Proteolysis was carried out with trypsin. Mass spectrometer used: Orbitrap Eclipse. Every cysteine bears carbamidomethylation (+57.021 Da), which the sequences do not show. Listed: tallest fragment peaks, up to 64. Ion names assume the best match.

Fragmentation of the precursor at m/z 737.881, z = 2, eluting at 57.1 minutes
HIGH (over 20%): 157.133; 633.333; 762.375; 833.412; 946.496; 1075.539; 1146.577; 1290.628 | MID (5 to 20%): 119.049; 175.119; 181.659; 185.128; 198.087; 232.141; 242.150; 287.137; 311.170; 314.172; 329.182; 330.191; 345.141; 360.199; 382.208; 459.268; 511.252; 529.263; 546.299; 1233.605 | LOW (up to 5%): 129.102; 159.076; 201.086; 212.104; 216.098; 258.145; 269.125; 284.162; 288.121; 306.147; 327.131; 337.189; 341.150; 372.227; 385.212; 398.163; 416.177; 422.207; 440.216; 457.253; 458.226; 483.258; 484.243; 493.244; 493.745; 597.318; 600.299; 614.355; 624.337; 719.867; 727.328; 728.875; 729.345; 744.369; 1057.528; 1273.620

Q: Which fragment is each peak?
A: 175.119 (y1); 232.141 (y2); 360.199 (y3); 459.268 (y4); 546.299 (y5); 633.333 (y6); 762.375 (y7); 833.412 (y8); 946.496 (y9); 1075.539 (y10); 1146.577 (y11); 1233.605 (y12); 1290.628 (y13); 185.128 (b2); 242.150 (b3); 329.182 (b4); 529.263 (b6); 744.369 (y7-H2O); 1057.528 (y10-H2O); 311.170 (b4-H2O); 382.208 (b5-H2O); 511.252 (b6-H2O); 624.337 (b7-H2O); 157.133 (a2); 728.875 (p-H2O++); 159.076 (int. SA); 198.087 (int. GSA-H2O); 201.086 (int. AE); 216.098 (int. GSA); 258.145 (int. IGS); 288.121 (int. SAE); 314.172 (int. AEL); 345.141 (int. GSAE)

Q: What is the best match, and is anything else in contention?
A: AIGSAELAESSVQGR
Reliability: secure, 99%

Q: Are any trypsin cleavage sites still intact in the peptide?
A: None.

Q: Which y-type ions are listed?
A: y1, y2, y3, y4, y5, y6, y7, y8, y9, y10, y11, y12 and y13.

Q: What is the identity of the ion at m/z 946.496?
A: m/z 946.496 is y9: the last 9 residues (LAESSVQGR), charge 1+.

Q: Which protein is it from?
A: PspA protein (pspA, P9WHP5), residues 200 to 214.